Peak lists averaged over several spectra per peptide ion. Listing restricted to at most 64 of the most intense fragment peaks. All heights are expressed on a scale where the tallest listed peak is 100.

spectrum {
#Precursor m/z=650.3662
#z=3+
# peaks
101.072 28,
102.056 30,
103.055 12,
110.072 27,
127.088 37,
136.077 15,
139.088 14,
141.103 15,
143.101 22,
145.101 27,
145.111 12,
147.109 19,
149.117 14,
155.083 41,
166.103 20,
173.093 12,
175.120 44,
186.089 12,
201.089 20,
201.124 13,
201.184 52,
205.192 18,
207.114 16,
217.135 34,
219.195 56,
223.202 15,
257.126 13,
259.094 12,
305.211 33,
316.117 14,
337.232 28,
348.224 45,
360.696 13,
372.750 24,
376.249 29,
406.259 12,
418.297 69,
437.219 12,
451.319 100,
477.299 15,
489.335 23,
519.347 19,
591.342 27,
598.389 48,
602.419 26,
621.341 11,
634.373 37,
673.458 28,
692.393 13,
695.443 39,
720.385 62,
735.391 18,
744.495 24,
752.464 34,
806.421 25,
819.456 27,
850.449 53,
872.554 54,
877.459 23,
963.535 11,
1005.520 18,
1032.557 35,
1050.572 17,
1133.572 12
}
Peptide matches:
1. [iTRAQ8plex]-LTN[Deamidated]TDLSFGPFK[iTRAQ8plex] [secure]
Formula: C76[13C]14H141N19[15N]2O26
Calculated monoisotopic mass: 1948.0767 Da
Explained intensity: 31%
Taxon: Escherichia coli
Order not fixed by the main ion series: T4-D5
Peak identities: 305.211: tag ion | 348.224: y3^2 | 418.297: b1 | 451.319: y1 | 519.347: b2 | 598.389: y2 | 634.373: b3 | 695.443: y3 | 752.464: y4 | 850.449: b5 | 963.535: b6 | 1032.557: b7-H2O | 1050.572: b7

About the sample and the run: Source organism: Escherichia coli. Fragmentation was carried out by HCD.